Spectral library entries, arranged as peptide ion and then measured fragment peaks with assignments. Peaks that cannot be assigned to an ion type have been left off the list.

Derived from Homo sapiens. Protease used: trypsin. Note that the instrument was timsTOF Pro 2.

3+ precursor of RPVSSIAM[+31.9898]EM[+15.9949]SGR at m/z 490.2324
302.149 11 y3-NH3
353.229 8 b3
402.204 13 y4-CH4SO
422.251 6 b4-H2O
437.723 5 b8++
440.262 8 b4
466.201 28 y4
499.299 40 a5
509.277 18 b5-H2O
527.291 98 b5
595.247 50 y5
612.379 58 a6
640.372 76 b6
683.413 33 a7
711.408 77 b7
741.256 7 y6-NH3
758.273 52 y6
765.312 78 y7-CH4SO
829.312 100 y7
874.443 31 b8
Probability: 90%

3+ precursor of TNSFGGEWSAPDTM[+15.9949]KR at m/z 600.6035
216.098 3 b2
303.134 8 b3
382.195 7 y6++
487.295 6 y4-CH4SO
546.229 7 b6-H2O
551.288 13 y4
648.298 6 y5-H2O
666.313 13 y5
675.804 24 y12++
699.375 46 y6-CH4SO
763.372 100 y6
834.406 25 y7
921.448 42 y8
1043.524 3 y9-CH4SO
1107.516 10 y9
1108.514 13 y9 iso1
1497.680 27 y13
1584.701 32 y14
Probability: 99%

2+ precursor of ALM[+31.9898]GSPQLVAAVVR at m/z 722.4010
464.217 4 a5
492.221 6 b5
515.325 21 y5
727.488 9 y7
830.401 5 b8
952.585 100 y9
1039.646 5 y10
1096.636 17 y11
1259.682 15 y12
Probability: 90%